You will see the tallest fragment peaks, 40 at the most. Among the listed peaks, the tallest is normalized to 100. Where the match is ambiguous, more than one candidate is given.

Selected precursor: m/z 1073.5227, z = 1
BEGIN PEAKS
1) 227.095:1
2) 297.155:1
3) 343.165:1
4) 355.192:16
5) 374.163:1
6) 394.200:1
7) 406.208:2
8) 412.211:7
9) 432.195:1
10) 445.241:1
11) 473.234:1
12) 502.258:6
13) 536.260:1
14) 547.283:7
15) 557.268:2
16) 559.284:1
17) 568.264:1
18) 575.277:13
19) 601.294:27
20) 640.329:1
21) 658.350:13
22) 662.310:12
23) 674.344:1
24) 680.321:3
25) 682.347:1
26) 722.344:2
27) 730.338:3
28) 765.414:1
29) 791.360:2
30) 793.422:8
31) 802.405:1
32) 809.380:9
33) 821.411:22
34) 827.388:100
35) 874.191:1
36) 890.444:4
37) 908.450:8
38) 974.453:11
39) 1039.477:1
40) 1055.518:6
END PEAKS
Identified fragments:
y5	601.294
y6 +E	730.338
y7 +P	827.388
y8 +F	974.453
b4	473.234
b6 +KG	658.350
b7 +Y	821.411
b8 +S	908.450
y7-H2O	809.380
b8-H2O	890.444
a4	445.241
a7	793.422
p-H2O	1055.518
int PEK	355.192
int FPE	374.163
int PEKG	412.211
int FPEK	502.258
int PEKGY	575.277
int PEKGYS	662.310
Top hit: VFPEKGYSF (99%)
Mods: none; Elemental formula: C53H72N10O14; Calculated mass: 1072.5229 Da; Mass error: -7.0 ppm; Intensity explained: 88%; Bonds covered: 7 of 8; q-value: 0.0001; Protein's organism: Homo sapiens; Precursor neutral mass: 1072.515 Da; Residues the ladder does not order: K5-G6

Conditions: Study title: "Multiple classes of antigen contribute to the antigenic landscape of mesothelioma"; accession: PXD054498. The biological source of the sample is Homo sapiens. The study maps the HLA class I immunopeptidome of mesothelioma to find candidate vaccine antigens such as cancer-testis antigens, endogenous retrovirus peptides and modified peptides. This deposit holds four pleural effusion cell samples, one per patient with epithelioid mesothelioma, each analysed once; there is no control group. Sample details: material: pleural effusion cells; clinical group: epithelioid malignant pleural mesothelioma; extract: HLA class I peptides (W6/32 immunoprecipitation). The experiment did not involve protease digestion of the sample. Spectra were acquired on Bruker Daltonics timsTOF series.